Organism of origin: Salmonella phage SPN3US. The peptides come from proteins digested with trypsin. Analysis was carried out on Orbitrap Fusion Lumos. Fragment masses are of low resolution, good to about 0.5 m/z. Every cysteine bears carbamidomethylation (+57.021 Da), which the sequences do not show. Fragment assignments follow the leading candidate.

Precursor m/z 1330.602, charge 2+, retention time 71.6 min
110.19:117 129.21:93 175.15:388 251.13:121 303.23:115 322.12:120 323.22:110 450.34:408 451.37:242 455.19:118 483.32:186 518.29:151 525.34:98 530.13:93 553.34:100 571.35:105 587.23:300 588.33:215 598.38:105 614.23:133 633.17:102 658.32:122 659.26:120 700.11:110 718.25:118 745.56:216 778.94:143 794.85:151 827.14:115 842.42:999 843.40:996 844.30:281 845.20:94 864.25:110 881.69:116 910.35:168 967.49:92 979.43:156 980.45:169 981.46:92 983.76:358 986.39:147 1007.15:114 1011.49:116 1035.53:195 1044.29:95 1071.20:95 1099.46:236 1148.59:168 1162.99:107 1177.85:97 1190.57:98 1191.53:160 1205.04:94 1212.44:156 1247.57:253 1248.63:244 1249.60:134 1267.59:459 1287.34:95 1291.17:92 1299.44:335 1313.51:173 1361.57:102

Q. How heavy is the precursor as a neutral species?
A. Using (m/z − 1.00728) × 2, the mass is 2659.189 Da.

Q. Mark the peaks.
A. immonium H (110.19); y1 (175.15); y2 (322.12); y4 (450.34); y5 (587.23); b6-18 (614.23); y6 (658.32); y7 (745.56); y8 (842.42); y9 (979.43); y11 (1190.57); y12 (1247.57); y12 M+1 (1248.63)

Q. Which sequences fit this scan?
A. GTDNEDFM[Oxidation]FLNLGPNHPSAHGAFR 99%

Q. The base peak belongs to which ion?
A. The m/z 842.42 peak is y8, meaning the last 8 residues (PSAHGAFR), charge 1+.

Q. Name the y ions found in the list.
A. y1, y2, y4, y5, y6, y7, y8, y9, y11 and y12.